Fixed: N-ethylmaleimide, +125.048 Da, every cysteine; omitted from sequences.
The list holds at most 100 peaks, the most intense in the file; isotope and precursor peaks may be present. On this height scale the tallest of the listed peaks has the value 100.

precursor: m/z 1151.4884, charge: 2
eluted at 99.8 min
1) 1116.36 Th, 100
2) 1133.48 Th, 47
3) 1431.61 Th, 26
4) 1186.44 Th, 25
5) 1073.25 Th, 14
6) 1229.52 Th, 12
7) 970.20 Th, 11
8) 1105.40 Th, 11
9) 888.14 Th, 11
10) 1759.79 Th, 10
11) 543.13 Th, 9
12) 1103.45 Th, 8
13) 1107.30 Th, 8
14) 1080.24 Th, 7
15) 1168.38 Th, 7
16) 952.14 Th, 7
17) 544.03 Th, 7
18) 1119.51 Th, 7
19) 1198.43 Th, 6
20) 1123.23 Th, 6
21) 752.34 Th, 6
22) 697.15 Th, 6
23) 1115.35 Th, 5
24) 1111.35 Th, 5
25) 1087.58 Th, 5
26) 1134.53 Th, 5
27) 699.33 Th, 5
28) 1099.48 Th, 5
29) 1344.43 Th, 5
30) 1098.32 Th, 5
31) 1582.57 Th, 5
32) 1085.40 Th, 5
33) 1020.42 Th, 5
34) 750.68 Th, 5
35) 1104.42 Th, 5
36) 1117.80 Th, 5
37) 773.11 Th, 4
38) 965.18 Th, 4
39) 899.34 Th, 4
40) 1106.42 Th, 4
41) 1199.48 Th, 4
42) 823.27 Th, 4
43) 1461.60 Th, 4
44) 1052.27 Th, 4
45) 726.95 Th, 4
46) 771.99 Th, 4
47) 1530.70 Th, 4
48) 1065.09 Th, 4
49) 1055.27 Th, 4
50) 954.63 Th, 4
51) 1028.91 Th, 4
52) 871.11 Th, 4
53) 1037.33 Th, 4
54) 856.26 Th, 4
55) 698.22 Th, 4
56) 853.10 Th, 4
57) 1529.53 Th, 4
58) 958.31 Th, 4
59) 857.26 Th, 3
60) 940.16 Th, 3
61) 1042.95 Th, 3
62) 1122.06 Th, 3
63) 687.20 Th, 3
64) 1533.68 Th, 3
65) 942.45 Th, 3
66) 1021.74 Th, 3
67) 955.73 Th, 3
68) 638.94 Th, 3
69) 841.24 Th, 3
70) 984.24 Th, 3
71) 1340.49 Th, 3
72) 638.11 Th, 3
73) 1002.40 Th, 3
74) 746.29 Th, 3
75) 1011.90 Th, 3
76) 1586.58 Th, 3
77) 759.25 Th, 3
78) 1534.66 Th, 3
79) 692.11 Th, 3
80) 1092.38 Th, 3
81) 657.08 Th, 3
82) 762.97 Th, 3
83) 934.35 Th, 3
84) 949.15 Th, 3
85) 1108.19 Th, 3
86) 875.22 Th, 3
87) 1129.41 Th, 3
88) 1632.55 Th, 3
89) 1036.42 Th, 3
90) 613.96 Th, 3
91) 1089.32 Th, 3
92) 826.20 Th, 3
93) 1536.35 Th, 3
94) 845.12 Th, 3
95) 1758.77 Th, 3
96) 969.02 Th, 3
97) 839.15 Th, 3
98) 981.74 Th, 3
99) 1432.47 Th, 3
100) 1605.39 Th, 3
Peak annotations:
y7 888.14
b8 958.31
b9-H2O 1055.27
b9 1073.25
y9-H2O 1098.32
y9 1116.36
b10-H2O 1168.38
b10 1186.44
y10 1229.52
y11 1344.43
y12 1431.61
y12 isotope 1432.47
b13 1529.53
y13 1530.70
b14 1586.58
Ranking:
1) ICDGEEVSDIPMDGYWYGK: 0.90
Elemental formula: C102H144N22O35S2
Error: +0.7 ppm
Matched intensity: 36%
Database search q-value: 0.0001
Neutral mass: 2300.962 Da

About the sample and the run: Proteolysis: trypsin. These are CID spectra acquired on Orbitrap Fusion Lumos. The fragment scans are low resolution (about ±0.5 m/z).